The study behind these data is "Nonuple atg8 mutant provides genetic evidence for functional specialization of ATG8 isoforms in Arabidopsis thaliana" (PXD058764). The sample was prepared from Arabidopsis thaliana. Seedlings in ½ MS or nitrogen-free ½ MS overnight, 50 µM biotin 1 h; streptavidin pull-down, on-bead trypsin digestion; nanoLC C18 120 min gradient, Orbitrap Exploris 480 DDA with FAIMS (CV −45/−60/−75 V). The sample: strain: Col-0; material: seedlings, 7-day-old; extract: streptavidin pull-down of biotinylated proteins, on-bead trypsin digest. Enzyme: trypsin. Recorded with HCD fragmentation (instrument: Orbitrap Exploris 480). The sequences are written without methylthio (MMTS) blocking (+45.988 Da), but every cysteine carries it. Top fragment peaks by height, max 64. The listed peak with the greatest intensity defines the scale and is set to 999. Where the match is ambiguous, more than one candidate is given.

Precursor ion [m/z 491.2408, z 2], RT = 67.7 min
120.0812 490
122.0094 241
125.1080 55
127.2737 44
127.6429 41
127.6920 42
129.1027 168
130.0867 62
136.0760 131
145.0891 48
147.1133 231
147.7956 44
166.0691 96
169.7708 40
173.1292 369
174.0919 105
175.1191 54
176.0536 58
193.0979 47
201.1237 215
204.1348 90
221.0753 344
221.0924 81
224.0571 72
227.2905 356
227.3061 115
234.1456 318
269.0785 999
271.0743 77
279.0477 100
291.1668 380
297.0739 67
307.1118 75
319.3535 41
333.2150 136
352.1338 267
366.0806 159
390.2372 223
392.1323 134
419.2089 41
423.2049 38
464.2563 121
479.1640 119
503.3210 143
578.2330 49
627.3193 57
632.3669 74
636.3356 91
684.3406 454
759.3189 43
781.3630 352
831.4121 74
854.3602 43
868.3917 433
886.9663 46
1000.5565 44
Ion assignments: 147.1133 y1, 204.1348 y2, 291.1668 y3, 390.2372 y4, 503.3210 y5, 632.3669 y6, 781.3630 y7, 868.3917 y8, 201.1237 b2, 479.1640 b4, 129.1027 y1-H2O, 130.0867 y1-NH3, 173.1292 a2, 366.0806 internal-SCE, 392.1323 internal-CEI
Possible identities:
1. LSCEIVSGK: 99%
Elemental formula: C40H72N10O14S2 | Monoisotopic mass: 980.4671 Da | Bonds covered: 8 of 8 | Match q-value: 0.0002 | Order taken from the database: none